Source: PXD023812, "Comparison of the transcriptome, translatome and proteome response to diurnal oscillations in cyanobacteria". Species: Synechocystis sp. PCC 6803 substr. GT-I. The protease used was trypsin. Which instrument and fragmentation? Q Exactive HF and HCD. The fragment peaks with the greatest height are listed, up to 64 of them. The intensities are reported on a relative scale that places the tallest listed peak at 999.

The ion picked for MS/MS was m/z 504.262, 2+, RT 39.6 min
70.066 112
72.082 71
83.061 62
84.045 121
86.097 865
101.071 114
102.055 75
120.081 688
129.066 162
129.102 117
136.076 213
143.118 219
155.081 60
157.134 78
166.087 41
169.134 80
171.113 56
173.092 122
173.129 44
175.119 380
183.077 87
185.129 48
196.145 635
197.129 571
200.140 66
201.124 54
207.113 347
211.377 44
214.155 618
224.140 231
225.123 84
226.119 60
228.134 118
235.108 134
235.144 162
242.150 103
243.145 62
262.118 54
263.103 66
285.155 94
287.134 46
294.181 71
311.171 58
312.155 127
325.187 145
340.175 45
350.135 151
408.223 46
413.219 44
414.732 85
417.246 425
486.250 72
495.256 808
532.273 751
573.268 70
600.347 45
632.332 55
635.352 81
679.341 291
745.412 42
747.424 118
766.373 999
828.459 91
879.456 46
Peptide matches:
1. QISFDIER	almost certain
Modifications: none | Calculated mass: 1006.5084 Da | Explained intensity: 64% | Bond coverage: 6 of 7 | Protein match: Slr1753 protein (slr1753, P73032)
Peak identities:
y1 175.119
y3 417.246
y4 532.273
y5 679.341
y5^2+ 340.175
y6 766.373
y7 879.456
b2 242.150
y2-17 287.134
b2-18 224.140
b2-17 225.123
b3-18 311.171
b3-17 312.155
b5-18 573.268
a1 101.071
a2 214.155
precursor-18^2+ 495.256
int. IS-28 173.129
int. IS 201.124
int. SF-28 207.113
int. SF 235.108
int. FD 263.103
int. SFD 350.135
imm(E-18) 84.045
imm(L/I) 86.097
imm(E) 102.055
imm(F) 120.081